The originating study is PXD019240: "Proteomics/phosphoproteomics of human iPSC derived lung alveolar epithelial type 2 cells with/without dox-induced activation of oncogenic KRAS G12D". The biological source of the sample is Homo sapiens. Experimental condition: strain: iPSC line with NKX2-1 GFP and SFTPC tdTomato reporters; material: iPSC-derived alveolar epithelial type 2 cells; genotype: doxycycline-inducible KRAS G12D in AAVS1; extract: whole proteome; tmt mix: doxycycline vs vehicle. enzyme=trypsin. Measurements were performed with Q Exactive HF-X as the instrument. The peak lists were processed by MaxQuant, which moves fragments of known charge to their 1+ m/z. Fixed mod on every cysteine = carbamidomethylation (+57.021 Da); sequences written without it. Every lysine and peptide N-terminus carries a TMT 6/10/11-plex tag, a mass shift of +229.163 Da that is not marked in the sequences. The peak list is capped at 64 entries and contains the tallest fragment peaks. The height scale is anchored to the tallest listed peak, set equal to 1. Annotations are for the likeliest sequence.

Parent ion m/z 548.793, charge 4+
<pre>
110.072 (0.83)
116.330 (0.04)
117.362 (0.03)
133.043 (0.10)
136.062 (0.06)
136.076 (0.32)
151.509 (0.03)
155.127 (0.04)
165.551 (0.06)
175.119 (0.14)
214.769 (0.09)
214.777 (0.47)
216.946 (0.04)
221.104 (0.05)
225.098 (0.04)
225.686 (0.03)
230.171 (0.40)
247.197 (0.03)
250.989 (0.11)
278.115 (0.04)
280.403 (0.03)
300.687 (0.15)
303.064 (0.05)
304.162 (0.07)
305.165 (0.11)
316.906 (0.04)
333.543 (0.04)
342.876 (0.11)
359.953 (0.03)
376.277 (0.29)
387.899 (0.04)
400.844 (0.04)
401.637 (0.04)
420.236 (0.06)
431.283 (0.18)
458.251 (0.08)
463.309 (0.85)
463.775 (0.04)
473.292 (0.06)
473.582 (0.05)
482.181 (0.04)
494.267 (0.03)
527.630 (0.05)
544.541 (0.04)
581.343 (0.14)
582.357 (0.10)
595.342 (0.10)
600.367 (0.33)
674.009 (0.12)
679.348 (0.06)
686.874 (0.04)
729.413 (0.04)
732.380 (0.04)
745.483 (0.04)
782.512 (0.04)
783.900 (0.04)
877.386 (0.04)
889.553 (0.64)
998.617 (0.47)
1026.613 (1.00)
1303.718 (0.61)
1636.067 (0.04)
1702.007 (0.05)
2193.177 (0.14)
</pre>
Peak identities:
- y1, 376.277
- y2, 463.309
- y3, 600.367
- y3^2, 300.687
- y4, 729.413
- b4, 889.553
- b5, 1026.613
- b5^3, 342.876
- b6^2, 595.342
- b7, 1303.718
- b8^2, 732.380
- y3-18, 582.357
- a5, 998.617
- p-17^4, 544.541
- internal HS, 225.098
- internal YN, 278.115
- imm H, 110.072
- imm C(cam), 133.043
- imm Y, 136.076
- intact tag, 230.171
Sequence: SSKQHYNCEHSK (0.99)
Molecular formula: C85[13C]12H153N24[15N]3O28S
Backbone bonds with an ion: 8 of 11
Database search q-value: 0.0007
Species: Homo sapiens
Measured neutral mass: 2191.143 Da